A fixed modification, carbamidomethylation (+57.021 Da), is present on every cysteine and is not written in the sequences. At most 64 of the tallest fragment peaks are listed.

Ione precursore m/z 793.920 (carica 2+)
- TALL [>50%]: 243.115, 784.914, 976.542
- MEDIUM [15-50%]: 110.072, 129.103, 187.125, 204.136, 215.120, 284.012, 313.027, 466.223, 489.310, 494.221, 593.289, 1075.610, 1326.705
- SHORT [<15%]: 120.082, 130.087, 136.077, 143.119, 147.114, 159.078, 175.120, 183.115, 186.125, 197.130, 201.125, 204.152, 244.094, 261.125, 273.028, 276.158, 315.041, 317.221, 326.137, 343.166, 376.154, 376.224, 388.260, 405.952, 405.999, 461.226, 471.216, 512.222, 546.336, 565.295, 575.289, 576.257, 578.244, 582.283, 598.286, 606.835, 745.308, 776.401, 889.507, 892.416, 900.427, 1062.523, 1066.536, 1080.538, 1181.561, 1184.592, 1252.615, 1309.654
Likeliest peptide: [Acetyl]-FANHVSGTLETALGK - 0.99
Mods: acetylation on the N-terminus
Molecular formula: C70H111N19O23
Theoretical neutral mass: 1585.8100 Da
Explained intensity: 64%
Protein's organism: Homo sapiens
Order not fixed by the main ion series: F1-A2, G7-E10
Interpreted peaks: {"110.072": "imm. H", "120.082": "imm. F", "129.103": "y1-H2O+", "130.087": "y1-NH3+", "147.114": "y1+", "159.078": "int. GT", "186.125": "y2-H2O+", "204.136": "y2+", "243.115": "b2-H2O+", "261.125": "b2+", "317.221": "y3+", "388.260": "y4+", "489.310": "y5+", "494.221": "b4-H2O+", "512.222": "b4+", "593.289": "b5-H2O+", "606.835": "y12++", "784.914": "prec-H2O++", "889.507": "y9+", "976.542": "y10+", "1075.610": "y11+", "1080.538": "b10-H2O+", "1181.561": "b11-H2O+", "1252.615": "b12-H2O+", "1326.705": "y13+"}

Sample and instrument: The sample was sourced from Homo sapiens. Proteins were digested with trypsin. Acquired with HCD fragmentation.